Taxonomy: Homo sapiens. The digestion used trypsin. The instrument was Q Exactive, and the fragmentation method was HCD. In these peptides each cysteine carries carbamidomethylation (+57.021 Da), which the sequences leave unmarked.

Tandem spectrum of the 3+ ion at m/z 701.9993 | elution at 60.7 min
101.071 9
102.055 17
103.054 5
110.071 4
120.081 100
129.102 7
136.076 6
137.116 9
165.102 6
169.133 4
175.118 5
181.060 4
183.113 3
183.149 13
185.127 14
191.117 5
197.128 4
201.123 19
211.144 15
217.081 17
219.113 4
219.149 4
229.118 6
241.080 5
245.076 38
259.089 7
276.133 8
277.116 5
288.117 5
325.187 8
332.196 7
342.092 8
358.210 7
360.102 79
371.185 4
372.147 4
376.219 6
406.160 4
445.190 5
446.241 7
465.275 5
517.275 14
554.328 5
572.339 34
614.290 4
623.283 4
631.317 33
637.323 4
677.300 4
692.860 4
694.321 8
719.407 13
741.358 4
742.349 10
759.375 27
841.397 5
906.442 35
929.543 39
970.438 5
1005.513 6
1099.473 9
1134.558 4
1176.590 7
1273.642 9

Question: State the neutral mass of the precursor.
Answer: That works out to 2102.976 Da: (m/z − 1.00728) × 3.

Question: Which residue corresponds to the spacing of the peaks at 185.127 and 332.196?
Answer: The distance between the peaks is 147.069, which fits the residue mass of phenylalanine (F), 147.068.

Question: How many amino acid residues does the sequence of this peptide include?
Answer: It contains 17 residues.

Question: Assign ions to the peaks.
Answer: {"immonium Q": 101.071, "immonium E": 102.055, "immonium F": 120.081, "y1": 185.127, "y2": 332.196, "int(FEE)": 406.160, "y3": 446.241, "y4": 517.275, "y5-NH3": 614.290, "b5": 623.283, "y5": 631.317, "b6-NH3": 677.300, "b6": 694.321, "y12++": 741.358, "y6-NH3": 742.349, "y6": 759.375, "b7": 841.397, "y7": 906.442, "b8": 970.438, "y8": 1005.513, "b9": 1099.473, "y9": 1134.558}

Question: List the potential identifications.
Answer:
  DK[Label:13C(6)15N(2)]NEQAFEEVFQNANFR[Label:13C(6)15N(4)] (confidence 0.99)

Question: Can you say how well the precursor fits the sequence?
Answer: The computed m/z is 701.9998; the error is therefore -0.7 ppm.

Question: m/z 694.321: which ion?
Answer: That peak, m/z 694.321, is b6: the first 6 residues (DKNEQA), charge 1+.

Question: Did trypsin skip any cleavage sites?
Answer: Zero.

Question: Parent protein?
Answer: Replication protein A 70 kDa DNA-binding subunit (RPA1, P27694), residues 552 to 568.